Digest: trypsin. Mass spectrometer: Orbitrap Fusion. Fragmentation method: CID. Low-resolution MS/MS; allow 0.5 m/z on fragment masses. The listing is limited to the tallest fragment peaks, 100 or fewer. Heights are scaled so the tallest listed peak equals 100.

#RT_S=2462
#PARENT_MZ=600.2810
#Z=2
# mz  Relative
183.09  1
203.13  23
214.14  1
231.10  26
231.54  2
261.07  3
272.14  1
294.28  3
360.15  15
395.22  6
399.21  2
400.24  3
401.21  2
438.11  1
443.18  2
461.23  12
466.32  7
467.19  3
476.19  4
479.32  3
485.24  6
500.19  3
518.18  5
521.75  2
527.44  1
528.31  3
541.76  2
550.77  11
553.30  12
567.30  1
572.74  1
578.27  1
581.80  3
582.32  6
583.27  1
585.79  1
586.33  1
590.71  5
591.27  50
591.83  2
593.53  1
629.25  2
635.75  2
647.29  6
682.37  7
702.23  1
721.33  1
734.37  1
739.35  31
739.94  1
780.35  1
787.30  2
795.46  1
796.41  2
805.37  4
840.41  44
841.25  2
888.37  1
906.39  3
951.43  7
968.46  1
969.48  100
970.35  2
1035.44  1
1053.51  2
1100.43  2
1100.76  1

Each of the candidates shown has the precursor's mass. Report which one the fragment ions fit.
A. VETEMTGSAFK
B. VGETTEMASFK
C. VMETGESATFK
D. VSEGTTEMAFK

Which one? C, VMETGESATFK.

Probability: 99%
Peak labels:
m/z 294.28: y2
m/z 395.22: y3
m/z 466.32: y4
m/z 553.30: y5
m/z 682.37: y6
m/z 739.35: y7
m/z 840.41: y8
m/z 969.48: y9
m/z 485.24: y9^2
m/z 1100.43: y10
m/z 550.77: y10^2
m/z 231.10: b2
m/z 360.15: b3
m/z 461.23: b4
m/z 518.18: b5
m/z 647.29: b6
m/z 805.37: b8
m/z 906.39: b9
m/z 951.43: y9-18
m/z 476.19: y9-18^2
m/z 541.76: y10-18^2
m/z 500.19: b5-18
m/z 629.25: b6-18
m/z 203.13: a2
m/z 591.27: precursor-18^2
m/z 841.25: y8+i
m/z 970.35: y9+i